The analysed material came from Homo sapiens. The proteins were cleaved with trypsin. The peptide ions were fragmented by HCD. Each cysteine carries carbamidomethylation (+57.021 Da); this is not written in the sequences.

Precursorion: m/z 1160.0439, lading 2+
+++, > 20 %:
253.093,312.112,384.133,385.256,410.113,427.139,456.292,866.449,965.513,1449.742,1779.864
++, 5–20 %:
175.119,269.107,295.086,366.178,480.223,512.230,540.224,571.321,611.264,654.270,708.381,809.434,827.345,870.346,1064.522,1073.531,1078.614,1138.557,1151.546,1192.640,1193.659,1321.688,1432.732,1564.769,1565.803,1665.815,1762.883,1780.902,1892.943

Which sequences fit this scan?
[Carbamyl]-MHDLNTDQENLVGTHDAPIR
ID confidence: 0.99

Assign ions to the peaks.
  456.292 y4
  427.139 b3
  866.449 y8
  312.112 b2
  965.513 y9
  253.093 internal HD
  1779.864 y16
  385.256 y3
  1449.742 y13
  1192.640 y11
  571.321 y5
  708.381 y6
  1665.815 y15
  1321.688 y12
  540.224 b4
  1564.769 y14
  1432.732 y13-NH3
  1892.943 y17
  1078.614 y10
  480.223 internal HDLN
  870.346 b7
  654.270 b5
  366.178 internal HDL
  175.119 y1
  512.230 a4
  809.434 y7